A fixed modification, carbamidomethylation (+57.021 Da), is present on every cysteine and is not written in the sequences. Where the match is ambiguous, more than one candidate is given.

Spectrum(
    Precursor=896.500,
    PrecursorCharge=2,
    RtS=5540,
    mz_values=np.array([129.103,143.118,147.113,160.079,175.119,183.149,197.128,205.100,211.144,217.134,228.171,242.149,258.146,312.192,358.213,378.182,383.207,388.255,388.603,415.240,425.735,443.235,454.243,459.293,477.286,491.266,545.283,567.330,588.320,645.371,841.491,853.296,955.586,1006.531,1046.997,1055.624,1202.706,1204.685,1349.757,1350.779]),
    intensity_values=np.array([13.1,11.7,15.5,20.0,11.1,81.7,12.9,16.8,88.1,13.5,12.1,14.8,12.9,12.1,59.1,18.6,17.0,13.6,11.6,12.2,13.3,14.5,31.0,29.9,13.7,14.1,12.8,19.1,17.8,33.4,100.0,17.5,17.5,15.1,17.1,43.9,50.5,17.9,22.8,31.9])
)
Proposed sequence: MTPLFFTLPVWALQK
Match confidence: almost certain, 99%
PTMs: none | Formula: C89H134N18O19S | Calculated mass: 1790.9793 Da | Matched intensity: 52% | Cleavages seen: 8 of 14 | Observed mass: 1790.985 Da
What each peak is:
129.103: y1-H2O
147.113: y1
205.100: a2
258.146: y2-NH3
312.192: int(TPL)
358.213: int(PLF)
383.207: int(PVW)
388.255: y3
415.240: a4
443.235: b4
454.243: int(PVWA)
459.293: y4
567.330: int(PVWAL)
645.371: y5
841.491: y7
1055.624: y9
1202.706: y10
1349.757: y11

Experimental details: Proteins were proteolysed with trypsin. MS2 fragmentation method: HCD.